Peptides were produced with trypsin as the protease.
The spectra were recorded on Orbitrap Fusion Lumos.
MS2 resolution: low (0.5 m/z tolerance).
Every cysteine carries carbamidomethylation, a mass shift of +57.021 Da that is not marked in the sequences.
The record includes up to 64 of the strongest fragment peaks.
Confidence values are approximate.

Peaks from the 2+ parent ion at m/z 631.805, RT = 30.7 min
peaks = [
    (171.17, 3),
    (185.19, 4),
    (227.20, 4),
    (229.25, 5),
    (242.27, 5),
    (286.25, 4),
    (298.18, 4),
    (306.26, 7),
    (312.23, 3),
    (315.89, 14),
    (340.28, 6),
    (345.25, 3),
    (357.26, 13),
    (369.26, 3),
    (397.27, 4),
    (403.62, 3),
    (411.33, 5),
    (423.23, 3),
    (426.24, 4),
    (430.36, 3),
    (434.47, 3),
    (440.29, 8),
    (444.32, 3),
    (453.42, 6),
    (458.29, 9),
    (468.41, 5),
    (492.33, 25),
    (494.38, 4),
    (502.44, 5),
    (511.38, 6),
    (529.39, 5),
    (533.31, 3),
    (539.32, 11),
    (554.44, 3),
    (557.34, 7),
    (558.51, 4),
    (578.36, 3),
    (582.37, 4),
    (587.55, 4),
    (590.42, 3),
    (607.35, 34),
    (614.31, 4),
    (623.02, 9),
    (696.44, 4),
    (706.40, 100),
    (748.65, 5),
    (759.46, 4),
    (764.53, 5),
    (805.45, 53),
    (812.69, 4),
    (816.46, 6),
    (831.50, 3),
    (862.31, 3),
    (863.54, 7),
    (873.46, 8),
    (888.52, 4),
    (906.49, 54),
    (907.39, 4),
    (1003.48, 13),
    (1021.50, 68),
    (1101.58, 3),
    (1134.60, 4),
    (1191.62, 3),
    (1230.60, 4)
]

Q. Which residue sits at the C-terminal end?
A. Arginine, symbol R.

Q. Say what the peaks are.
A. 242.27 -> b3; 306.26 -> y2; 357.26 -> b4; 430.36 -> a5; 440.29 -> b5-H2O; 458.29 -> b5; 492.33 -> y4; 511.38 -> y9²⁺; 529.39 -> a6; 539.32 -> b6-H2O; 557.34 -> b6; 607.35 -> y5; 623.02 -> p-H2O²⁺; 706.40 -> y6; 805.45 -> y7; 888.52 -> y8-H2O; 906.49 -> y8; 907.39 -> y8+i; 1003.48 -> y9-H2O; 1021.50 -> y9; 1134.60 -> y10; 1191.62 -> y11

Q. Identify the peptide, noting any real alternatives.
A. AGLDTVVDGEMR 0.99

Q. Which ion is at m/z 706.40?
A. Identity of m/z 706.40: y6 - the last 6 residues (VDGEMR), charge 1+.

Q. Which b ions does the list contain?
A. b3, b4, b5 and b6.

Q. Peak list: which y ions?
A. y2, y4, y5, y6, y7, y8, y9, y10 and y11.

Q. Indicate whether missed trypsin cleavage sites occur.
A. None present.